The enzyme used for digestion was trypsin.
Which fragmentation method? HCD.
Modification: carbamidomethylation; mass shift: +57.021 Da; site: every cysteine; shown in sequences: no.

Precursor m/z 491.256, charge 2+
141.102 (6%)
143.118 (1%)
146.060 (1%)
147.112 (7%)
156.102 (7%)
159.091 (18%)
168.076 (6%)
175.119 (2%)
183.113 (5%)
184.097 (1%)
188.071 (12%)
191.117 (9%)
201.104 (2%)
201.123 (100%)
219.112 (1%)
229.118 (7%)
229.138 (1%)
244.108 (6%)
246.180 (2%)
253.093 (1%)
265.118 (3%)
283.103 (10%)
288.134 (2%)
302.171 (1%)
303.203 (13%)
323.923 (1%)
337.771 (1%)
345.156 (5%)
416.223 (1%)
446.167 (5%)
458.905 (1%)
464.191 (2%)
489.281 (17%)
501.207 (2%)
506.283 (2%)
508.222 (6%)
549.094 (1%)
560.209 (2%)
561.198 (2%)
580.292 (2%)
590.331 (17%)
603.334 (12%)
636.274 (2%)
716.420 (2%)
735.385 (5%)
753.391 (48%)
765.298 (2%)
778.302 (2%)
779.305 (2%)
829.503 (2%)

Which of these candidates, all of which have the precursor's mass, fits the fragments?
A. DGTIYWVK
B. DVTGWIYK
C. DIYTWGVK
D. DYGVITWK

Chosen: C (DIYTWGVK). The matched b and y ions number 2 for A, 1 for B, 7 for C and 1 for D.

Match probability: 99%
What each peak is: 147.112 y1, 246.180 y2, 303.203 y3, 489.281 y4, 590.331 y5, 753.391 y6, 229.118 b2, 735.385 y6-H2O, 201.123 a2, 244.108 WG internal, 265.118 YT internal, 288.134 TW internal, 345.156 TWG internal, 508.222 YTWG internal, 159.091 immonium W